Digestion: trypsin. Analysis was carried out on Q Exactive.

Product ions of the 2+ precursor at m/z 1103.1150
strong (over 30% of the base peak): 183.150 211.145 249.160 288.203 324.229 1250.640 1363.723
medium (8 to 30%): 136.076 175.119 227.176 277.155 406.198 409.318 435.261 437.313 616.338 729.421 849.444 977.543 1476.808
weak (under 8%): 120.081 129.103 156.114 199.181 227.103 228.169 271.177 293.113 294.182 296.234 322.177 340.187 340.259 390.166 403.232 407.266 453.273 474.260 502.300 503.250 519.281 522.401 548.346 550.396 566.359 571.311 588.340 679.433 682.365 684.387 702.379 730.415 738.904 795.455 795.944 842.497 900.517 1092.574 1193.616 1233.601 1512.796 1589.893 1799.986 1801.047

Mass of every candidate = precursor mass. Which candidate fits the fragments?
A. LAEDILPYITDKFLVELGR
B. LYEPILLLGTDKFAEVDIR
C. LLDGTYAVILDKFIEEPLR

It is B, LYEPILLLGTDKFAEVDIR. Ion types: b and y; matched: 2 for A, 23 for B and 3 for C.

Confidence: 0.99
Explained peaks:
120.08 → immonium F
136.08 → immonium Y
175.12 → y1
183.15 → int PI-CO
199.18 → int IL-CO
211.15 → int PI
227.10 → int EP
227.18 → int IL
249.16 → a2
271.18 → y2-NH3
277.16 → b2
288.20 → y2
293.11 → int YE
322.18 → int EPI-H2O
324.23 → int PIL
340.19 → int EPI
340.26 → int ILL
390.17 → int YEP
403.23 → y3
406.20 → b3
437.31 → int PILL
453.27 → int EPIL
502.30 → y4
503.25 → b4
550.40 → int PILLL
588.34 → a5
616.34 → b5
682.37 → y12²⁺
702.38 → y6
729.42 → b6
738.90 → y13²⁺
795.46 → y14²⁺
842.50 → b7
849.44 → y7
900.52 → y16²⁺
977.54 → y8
1092.57 → y9
1193.62 → y10
1233.60 → y11-NH3
1250.64 → y11
1363.72 → y12
1476.81 → y13
1589.89 → y14